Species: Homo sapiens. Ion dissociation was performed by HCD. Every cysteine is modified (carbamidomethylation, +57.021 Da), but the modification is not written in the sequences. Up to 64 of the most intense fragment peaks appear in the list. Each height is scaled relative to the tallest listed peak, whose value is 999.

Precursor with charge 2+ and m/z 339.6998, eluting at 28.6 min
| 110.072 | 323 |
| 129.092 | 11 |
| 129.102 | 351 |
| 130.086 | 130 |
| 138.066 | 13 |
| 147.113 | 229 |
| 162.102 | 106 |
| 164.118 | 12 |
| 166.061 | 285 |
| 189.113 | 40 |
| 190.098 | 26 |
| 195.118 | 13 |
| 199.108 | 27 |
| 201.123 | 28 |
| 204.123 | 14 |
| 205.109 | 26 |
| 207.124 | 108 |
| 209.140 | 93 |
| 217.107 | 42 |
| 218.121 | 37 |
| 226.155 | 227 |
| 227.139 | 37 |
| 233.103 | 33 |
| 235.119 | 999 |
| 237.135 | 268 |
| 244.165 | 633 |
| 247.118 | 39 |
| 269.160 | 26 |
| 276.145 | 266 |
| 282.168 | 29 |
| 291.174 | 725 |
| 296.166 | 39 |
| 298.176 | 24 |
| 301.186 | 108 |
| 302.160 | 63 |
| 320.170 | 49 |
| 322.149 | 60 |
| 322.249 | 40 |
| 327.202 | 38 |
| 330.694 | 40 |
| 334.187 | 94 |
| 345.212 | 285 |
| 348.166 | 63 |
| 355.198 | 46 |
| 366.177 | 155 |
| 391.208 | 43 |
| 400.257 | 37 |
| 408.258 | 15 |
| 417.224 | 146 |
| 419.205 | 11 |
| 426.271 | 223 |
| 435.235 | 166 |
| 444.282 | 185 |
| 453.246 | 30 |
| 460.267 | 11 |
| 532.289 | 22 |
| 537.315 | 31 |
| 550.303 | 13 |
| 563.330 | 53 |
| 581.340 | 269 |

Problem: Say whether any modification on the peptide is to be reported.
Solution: Negative.

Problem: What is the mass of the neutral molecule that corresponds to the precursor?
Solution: Neutral mass = 2 × (m/z − 1.00728) = 677.385 Da.

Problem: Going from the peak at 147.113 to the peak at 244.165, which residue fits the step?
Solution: The observed gap, 97.052, agrees with the residue mass of proline (P), 97.053.

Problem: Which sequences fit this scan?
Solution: PHVTPK
Probability correct: 0.98
Not ruled out: n/a

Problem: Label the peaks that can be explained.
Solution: {"H immonium": 110.072, "y1-H2O": 129.102, "y1-NH3": 130.086, "y1": 147.113, "int TP": 199.108, "int VT": 201.123, "a2": 207.124, "int HV-CO": 209.140, "b2-H2O": 217.107, "b4^2": 218.121, "y2-H2O": 226.155, "y2-NH3": 227.139, "b2": 235.119, "int HV": 237.135, "y2": 244.165, "y5-H2O^2": 282.168, "y5^2": 291.174, "int VTP": 298.176, "y3-H2O": 327.202, "precursor-H2O^2": 330.694, "b3": 334.187, "y3": 345.212, "b4-H2O": 417.224, "y4-H2O": 426.271, "b4": 435.235, "y4": 444.282, "b5": 532.289, "y5-H2O": 563.330, "y5": 581.340}

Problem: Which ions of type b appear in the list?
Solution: b2, b3, b4 and b5.

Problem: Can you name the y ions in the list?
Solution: y1, y2, y3, y4 and y5.

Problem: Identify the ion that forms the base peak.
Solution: m/z 235.119 is labelled b2, which refers to the first 2 residues (PH), charge 1+.